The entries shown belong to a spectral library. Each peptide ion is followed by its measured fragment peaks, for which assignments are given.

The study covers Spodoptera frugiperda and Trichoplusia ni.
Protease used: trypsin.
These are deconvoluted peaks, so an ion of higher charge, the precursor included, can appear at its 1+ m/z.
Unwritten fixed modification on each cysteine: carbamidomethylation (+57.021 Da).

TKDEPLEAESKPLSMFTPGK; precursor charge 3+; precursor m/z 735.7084
- mz:120.081, int:4, id:immonium F
- mz:129.102, int:100, id:y1-H2O
- mz:133.086, int:4
- mz:143.118, int:14
- mz:147.112, int:7, id:y1
- mz:170.020, int:5
- mz:171.113, int:53
- mz:183.149, int:10
- mz:199.107, int:6
- mz:204.134, int:8, id:y2
- mz:211.143, int:8
- mz:212.140, int:8, id:b2-H2O
- mz:216.135, int:9
- mz:230.151, int:12, id:b2
- mz:263.105, int:6
- mz:268.128, int:7
- mz:270.178, int:6
- mz:301.186, int:58, id:y3
- mz:340.187, int:8, id:internal-EPL
- mz:345.177, int:10, id:b3
- mz:376.184, int:10
- mz:385.173, int:13
- mz:402.237, int:8, id:y4
- mz:405.501, int:6
- mz:474.220, int:12, id:b4
- mz:489.265, int:24, id:y9++
- mz:536.295, int:6
- mz:598.334, int:24
- mz:645.321, int:10
- mz:688.357, int:10, id:y13-NH3++
- mz:702.353, int:6
- mz:754.324, int:8
- mz:755.408, int:11
- mz:767.372, int:22, id:y7
- mz:768.371, int:24
- mz:817.399, int:10
- mz:866.445, int:29, id:y16++
- mz:889.930, int:8
- mz:891.383, int:8
- mz:919.445, int:9
- mz:930.506, int:25
- mz:977.510, int:80, id:y9
- mz:1057.507, int:8
- mz:1059.570, int:25
- mz:1192.641, int:8, id:y11
- mz:1228.636, int:8
- mz:1392.696, int:8, id:y13
- mz:1844.874, int:7
- mz:1933.947, int:70
Match confidence: very high

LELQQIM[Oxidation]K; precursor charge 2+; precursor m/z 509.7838
- mz:120.081, int:5
- mz:120.681, int:2
- mz:125.763, int:2
- mz:129.102, int:10, id:y1-H2O
- mz:130.086, int:4, id:y1-NH3
- mz:131.118, int:4
- mz:136.076, int:4
- mz:147.113, int:14, id:y1
- mz:175.119, int:3
- mz:183.055, int:11
- mz:197.128, int:10
- mz:204.076, int:2
- mz:211.142, int:3
- mz:215.139, int:97, id:a2
- mz:217.543, int:3
- mz:225.122, int:4, id:b2-H2O
- mz:230.150, int:3, id:y2-CH4SO
- mz:242.150, int:15, id:internal-LQ
- mz:243.134, int:74, id:b2
- mz:257.124, int:3, id:internal-QQ
- mz:276.128, int:3
- mz:294.149, int:30, id:y2
- mz:309.118, int:3
- mz:317.209, int:3
- mz:326.118, int:3
- mz:331.200, int:4
- mz:345.224, int:3
- mz:353.183, int:5
- mz:356.221, int:5, id:b3
- mz:359.716, int:4
- mz:369.225, int:4
- mz:370.207, int:18, id:internal-LQQ
- mz:388.723, int:9, id:y6++
- mz:407.234, int:13, id:y3
- mz:438.257, int:4
- mz:444.219, int:3
- mz:445.225, int:8
- mz:452.773, int:3
- mz:471.299, int:4
- mz:483.294, int:5, id:internal-LQQI
- mz:484.284, int:3, id:b4
- mz:491.779, int:3
- mz:517.281, int:5, id:y4-H2O
- mz:518.263, int:9, id:y4-NH3
- mz:535.289, int:26, id:y4
- mz:582.330, int:5
- mz:599.358, int:10
- mz:612.335, int:3, id:b5
- mz:645.344, int:5
- mz:646.329, int:14, id:y5-NH3
- mz:663.356, int:26, id:y5
- mz:712.437, int:60, id:y6-CH4SO
- mz:716.357, int:4
- mz:741.401, int:3
- mz:776.435, int:100, id:y6
- mz:785.493, int:10
- mz:841.476, int:23, id:y7-CH4SO
- mz:887.481, int:4, id:y7-H2O
- mz:905.471, int:35, id:y7
- mz:942.470, int:5
Match confidence: very high

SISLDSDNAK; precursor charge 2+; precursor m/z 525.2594
- mz:120.504, int:3
- mz:126.948, int:3
- mz:129.103, int:5, id:y1-H2O
- mz:147.113, int:5, id:y1
- mz:147.364, int:4
- mz:147.395, int:16
- mz:147.418, int:11
- mz:147.449, int:3
- mz:159.078, int:4
- mz:169.744, int:3
- mz:173.129, int:98, id:a2
- mz:178.233, int:15
- mz:201.124, int:18, id:b2
- mz:244.466, int:4
- mz:263.106, int:3
- mz:282.803, int:3
- mz:286.103, int:5
- mz:288.156, int:4, id:b3
- mz:296.650, int:5
- mz:305.657, int:19
- mz:319.655, int:5
- mz:322.147, int:5
- mz:332.199, int:6, id:y3
- mz:347.176, int:15
- mz:361.174, int:22
- mz:402.690, int:6
- mz:403.680, int:4
- mz:416.685, int:6, id:y8-NH3++
- mz:438.212, int:23
- mz:447.217, int:15, id:y4
- mz:461.214, int:35
- mz:473.249, int:7
- mz:501.243, int:6
- mz:511.735, int:6
- mz:516.732, int:5
- mz:534.250, int:7, id:y5
- mz:634.366, int:8
- mz:635.372, int:22
- mz:638.300, int:15
- mz:649.282, int:28, id:y6
- mz:651.421, int:5
- mz:762.367, int:13, id:y7
- mz:822.384, int:100
- mz:849.397, int:100, id:y8
- mz:850.378, int:48
- mz:869.713, int:5
Match confidence: very high